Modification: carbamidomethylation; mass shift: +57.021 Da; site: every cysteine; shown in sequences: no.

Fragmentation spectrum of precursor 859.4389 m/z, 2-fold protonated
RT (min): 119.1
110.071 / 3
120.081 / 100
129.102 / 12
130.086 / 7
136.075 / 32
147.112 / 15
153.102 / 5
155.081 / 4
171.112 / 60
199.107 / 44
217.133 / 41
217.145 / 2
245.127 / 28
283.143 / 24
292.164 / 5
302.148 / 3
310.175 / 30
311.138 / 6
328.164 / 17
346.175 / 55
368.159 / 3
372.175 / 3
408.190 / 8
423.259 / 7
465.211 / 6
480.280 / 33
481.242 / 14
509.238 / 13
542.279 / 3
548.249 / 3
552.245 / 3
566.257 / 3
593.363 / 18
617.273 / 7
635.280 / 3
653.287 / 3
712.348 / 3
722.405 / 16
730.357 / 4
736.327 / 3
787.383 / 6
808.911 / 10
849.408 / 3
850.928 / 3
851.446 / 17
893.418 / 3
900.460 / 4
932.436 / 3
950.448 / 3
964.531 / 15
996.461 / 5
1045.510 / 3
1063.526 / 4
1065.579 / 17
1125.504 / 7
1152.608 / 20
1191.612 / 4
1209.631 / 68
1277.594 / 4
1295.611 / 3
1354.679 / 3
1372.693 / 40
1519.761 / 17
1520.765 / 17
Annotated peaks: [(120.08, "imm(F)"), (129.10, "y1-H2O"), (130.09, "y1-NH3"), (136.08, "imm(Y)"), (147.11, "y1"), (171.11, "a2"), (199.11, "b2"), (217.13, "int(PF-CO)"), (245.13, "int(PF)"), (283.14, "int(FY-CO)"), (292.16, "y2-H2O"), (310.18, "y2"), (311.14, "int(FY)"), (328.16, "b3-H2O"), (346.18, "b3"), (368.16, "int(FYG)"), (372.18, "int(LEE)"), (408.19, "int(PFY)"), (423.26, "y3"), (465.21, "int(PFYG)"), (480.28, "y4"), (481.24, "a4"), (509.24, "b4"), (548.25, "b5-H2O"), (552.25, "int(PFYGS)"), (566.26, "b5"), (593.36, "y5"), (635.28, "b6-H2O"), (653.29, "b6"), (722.41, "y6"), (736.33, "b7-H2O"), (808.91, "y14++"), (849.41, "b8-H2O"), (850.93, "precursor-NH3++"), (851.45, "y7"), (964.53, "y8"), (996.46, "b9"), (1065.58, "y9"), (1125.50, "b10"), (1152.61, "y10"), (1191.61, "y11-H2O"), (1209.63, "y11"), (1277.59, "b12-H2O"), (1295.61, "b12"), (1354.68, "y12-H2O"), (1372.69, "y12"), (1519.76, "y13"), (1520.77, "y13 isotope")]
Sequence: TPFYGSTLEELGLYK
Assignment confidence: near certain, 99%
Mods: none
Formula: C81H120N16O25
Mass error: +1.3 ppm
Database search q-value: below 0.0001
Measured neutral mass: 1716.863 Da

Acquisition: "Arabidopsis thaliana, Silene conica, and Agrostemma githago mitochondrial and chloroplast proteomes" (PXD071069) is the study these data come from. Experimental condition: organism: Arabidopsis thaliana; strain: Col-0; material: purified chloroplasts from rosette leaves; time: about 9 weeks after sowing; medium: potting mix, short day (10 h light); extract: PreOmics iST lysis, S-trap tryptic digest. Digestion: trypsin. Fragment spectra were generated by HCD and measured on Q Exactive HF.